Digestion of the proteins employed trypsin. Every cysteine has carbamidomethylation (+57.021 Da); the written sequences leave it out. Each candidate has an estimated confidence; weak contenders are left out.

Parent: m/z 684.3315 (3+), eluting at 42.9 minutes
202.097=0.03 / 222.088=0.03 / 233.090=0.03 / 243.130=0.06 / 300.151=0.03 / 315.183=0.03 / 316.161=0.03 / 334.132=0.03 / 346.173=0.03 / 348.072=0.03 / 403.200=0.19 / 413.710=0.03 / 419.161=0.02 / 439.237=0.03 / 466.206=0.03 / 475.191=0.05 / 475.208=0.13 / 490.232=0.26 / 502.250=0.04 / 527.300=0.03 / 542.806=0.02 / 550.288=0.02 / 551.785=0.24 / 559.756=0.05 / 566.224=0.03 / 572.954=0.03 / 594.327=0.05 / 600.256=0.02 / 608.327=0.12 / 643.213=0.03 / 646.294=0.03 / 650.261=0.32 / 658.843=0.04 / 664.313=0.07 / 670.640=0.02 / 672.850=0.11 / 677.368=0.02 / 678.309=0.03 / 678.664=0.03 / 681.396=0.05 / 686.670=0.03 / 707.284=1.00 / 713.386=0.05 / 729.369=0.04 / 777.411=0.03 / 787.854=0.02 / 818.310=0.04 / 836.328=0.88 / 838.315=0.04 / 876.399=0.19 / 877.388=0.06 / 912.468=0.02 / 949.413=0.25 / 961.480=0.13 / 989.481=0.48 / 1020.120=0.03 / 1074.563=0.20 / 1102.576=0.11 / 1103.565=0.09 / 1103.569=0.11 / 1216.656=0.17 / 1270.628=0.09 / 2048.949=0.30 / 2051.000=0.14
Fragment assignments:
* 707.284 = y8
* 836.328 = y9
* 989.481 = b8
* 650.261 = y7
* 490.232 = y6
* 949.413 = y10
* 551.785 = b9++
* 1074.563 = a9
* 403.200 = y5
* 876.399 = b7
* 961.480 = a8
* 475.208 = y10++
* 608.327 = b10++
* 672.850 = b11++
* 1102.576 = b9
* 664.313 = b5
* 243.130 = int. IE
* 818.310 = y9-H2O
* 300.151 = int. IEG
* 466.206 = y10-H2O++
Suggested sequence: MVNRYPDLLIEGCSGGGGR
Chance of being right: 99%
Alternative assignments: none in contention
Elemental formula: C85H139N27O28S2; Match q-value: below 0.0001; Residues the ladder does not order: M1-Y5, P6-D7, G15-R19